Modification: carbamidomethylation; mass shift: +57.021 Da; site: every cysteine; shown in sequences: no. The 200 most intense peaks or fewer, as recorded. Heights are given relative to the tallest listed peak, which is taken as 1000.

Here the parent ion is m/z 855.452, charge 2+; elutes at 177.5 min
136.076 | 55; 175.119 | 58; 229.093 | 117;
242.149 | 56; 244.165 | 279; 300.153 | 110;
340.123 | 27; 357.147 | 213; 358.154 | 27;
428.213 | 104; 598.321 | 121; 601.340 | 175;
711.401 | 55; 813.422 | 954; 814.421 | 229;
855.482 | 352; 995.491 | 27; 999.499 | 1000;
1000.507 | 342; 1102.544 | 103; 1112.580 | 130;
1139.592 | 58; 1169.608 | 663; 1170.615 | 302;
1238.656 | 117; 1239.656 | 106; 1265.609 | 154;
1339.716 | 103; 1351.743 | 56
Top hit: LADAGLGIWPDANAVAR (0.99)
PTMs: none | Chemical formula: C76H120N22O23 | Calculated mass: 1708.8897 Da | Protein: N-acetylmuramoyl-L-alanine amidase (amiD, Q88RJ9) | Location: 175-191 | Precursor neutral mass: 1708.889 Da
Annotated peaks: y9 999.499; y8 813.422; y11 1169.608; y9 isotope 1000.507; y11 isotope 1170.615; y8 isotope 814.421; y6 601.340; y10 1112.580; b7 598.321; b3 300.153; b5 428.213; y13 1339.716; y1 175.119; internal AGL 242.149; b8 711.401

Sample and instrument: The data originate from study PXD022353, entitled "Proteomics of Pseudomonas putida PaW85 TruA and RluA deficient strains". Taxon: Pseudomonas putida KT2440. Sample conditions: strain: PaW85 (KT2440 isogenic); material: whole cells; genotype: wild type; medium: M9 glucose + casamino acids; time: mid-log phase. Digested with trypsin. These spectra were measured on LTQ Orbitrap XL.